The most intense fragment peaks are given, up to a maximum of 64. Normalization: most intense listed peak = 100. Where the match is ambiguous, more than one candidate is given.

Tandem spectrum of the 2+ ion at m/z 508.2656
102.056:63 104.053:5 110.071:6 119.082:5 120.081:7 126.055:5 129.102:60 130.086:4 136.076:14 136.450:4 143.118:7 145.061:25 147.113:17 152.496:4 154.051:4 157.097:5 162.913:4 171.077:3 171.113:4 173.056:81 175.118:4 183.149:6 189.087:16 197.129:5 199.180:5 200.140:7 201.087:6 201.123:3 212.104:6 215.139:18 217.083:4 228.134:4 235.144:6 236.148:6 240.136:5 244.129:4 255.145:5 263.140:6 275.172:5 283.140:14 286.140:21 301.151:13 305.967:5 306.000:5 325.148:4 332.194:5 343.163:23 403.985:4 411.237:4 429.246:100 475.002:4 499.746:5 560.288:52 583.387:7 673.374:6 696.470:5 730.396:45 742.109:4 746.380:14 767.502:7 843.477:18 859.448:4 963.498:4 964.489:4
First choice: (carb)-ELGIMPGGAK
Certainty: strong, 90%
PTMs: carbamylation on the N-terminus
Molecular formula: C43H74N12O14S
Theoretical neutral mass: 1014.5168 Da
Matched intensity: 70%
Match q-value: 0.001
Source protein: Carbon monoxide dehydrogenase (cooS, Q18CR1)
Position in protein: 171-180
Organism: Clostridioides difficile
Stretches of unproven order: G8-A9
Peak identities: y1 = 147.113; y3 = 275.172; y4 = 332.194; y5 = 429.246; y6 = 560.288; y7 = 673.374; y8 = 730.396; y9 = 843.477; b1 = 173.056; b2 = 286.140; b3 = 343.163; y1-H2O = 129.102; y1-NH3 = 130.086; y2-H2O = 200.140; y2-NH3 = 201.123; b3-H2O = 325.148; a1 = 145.061; int. LG-CO = 143.118; int. LG = 171.113; int. PGG = 212.104; int. PGGA = 283.140; imm E = 102.056; imm M = 104.053

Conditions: Origin (species): Clostridioides difficile 630. Experimental condition: strain: 630; material: spores; extract: total spore proteins, urea 8 M. Protease used: trypsin. For these measurements the instrument was Q Exactive HF and fragmentation was done by HCD.